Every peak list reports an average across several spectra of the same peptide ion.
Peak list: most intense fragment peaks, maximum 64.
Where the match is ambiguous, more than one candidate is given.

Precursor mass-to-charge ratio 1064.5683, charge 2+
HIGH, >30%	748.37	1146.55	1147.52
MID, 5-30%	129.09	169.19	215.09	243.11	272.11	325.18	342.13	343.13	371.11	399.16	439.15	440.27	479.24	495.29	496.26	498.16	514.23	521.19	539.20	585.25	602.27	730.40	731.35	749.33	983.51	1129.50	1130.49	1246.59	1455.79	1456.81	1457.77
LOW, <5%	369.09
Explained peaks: 748.37 y(6), 1146.55 y(10), 1455.79 y(13), 129.09 y(1)-H2O, 521.19 y(4)-NH3, 730.40 y(6)-H2O, 731.35 y(6)-NH3, 1129.50 y(10)-NH3, 495.29 b(5)-H2O, 496.26 b(5)-NH3, 749.33 y(6) isotope, 1130.49 y(10)-NH3 isotope, 1147.52 y(10) isotope, 1456.81 y(13) isotope
Best hit: QIGITC[Carbamidomethyl]PIVPGIMPINNYK (weak, 60%)

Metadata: The specimen is from Zea mays. Fragmentation used: HCD. The fragment scans are low resolution (about ±0.5 m/z).